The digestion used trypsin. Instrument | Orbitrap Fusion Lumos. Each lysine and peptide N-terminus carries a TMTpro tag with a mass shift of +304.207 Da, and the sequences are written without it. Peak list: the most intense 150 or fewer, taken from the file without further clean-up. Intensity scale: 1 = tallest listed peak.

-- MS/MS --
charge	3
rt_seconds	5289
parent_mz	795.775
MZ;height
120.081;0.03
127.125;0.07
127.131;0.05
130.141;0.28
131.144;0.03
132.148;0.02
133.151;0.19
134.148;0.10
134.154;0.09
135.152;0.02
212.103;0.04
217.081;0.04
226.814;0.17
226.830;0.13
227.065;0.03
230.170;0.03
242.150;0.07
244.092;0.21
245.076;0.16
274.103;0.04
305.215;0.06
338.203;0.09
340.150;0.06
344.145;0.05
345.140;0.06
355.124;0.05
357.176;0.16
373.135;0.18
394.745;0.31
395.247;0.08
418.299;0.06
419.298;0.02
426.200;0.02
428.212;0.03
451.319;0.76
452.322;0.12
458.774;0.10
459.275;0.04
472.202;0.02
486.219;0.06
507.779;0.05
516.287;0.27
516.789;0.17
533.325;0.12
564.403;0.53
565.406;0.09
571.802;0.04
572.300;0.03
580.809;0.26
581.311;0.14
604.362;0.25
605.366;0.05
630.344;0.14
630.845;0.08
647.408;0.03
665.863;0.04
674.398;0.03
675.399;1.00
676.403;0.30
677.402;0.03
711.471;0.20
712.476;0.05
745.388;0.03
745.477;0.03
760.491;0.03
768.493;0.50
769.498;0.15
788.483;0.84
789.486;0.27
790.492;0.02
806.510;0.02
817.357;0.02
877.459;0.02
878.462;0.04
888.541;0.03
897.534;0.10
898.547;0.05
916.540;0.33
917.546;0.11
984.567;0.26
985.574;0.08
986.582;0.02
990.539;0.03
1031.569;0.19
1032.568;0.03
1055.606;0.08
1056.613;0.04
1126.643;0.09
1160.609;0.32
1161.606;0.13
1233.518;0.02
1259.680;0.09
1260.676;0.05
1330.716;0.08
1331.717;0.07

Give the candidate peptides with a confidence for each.
LDAALQDEVAASEGFLK - firm

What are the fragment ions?
imm. F (120.081); reporter ion (127.125); reporter ion (127.131); reporter ion (130.141); reporter ion (131.144); reporter ion (132.148); reporter ion (133.151); reporter ion (134.148); reporter ion (134.154); reporter ion (135.152); int SE (217.081); int DE-H2O (227.065); int LQ (242.150); int QD (244.092); int DE (245.076); int SEG (274.103); intact tag (305.215); int DEV (344.145); int ASEG (345.140); int QDE-H2O (355.124); int LQD (357.176); int QDE (373.135); b1 (418.299); b1 M+1 (419.298); int ALQD (428.212); y1 (451.319); y1 M+1 (452.322); int QDEV (472.202); int LQDE (486.219); b2 (533.325); y2 (564.403); y2 M+1 (565.406); b3 (604.362); b3 M+1 (605.366); a4 (647.408); b4 (675.399); b4 M+1 (676.403); b4 M+2 (677.402); y3 (711.471); y3 M+1 (712.476); a5 (760.491); y4 (768.493); y4 M+1 (769.498); b5 (788.483); b5 M+1 (789.486); b5 M+2 (790.492); a6 (888.541); y5 (897.534); b6 (916.540); b6 M+1 (917.546); y6 (984.567); y6 M+1 (985.574); y6 M+2 (986.582); b7 (1031.569); b7 M+1 (1032.568); y7 (1055.606); y7 M+1 (1056.613); y8 (1126.643); b8 (1160.609); b8 M+1 (1161.606); b9 (1259.680); b9 M+1 (1260.676); b10 (1330.716); b10 M+1 (1331.717)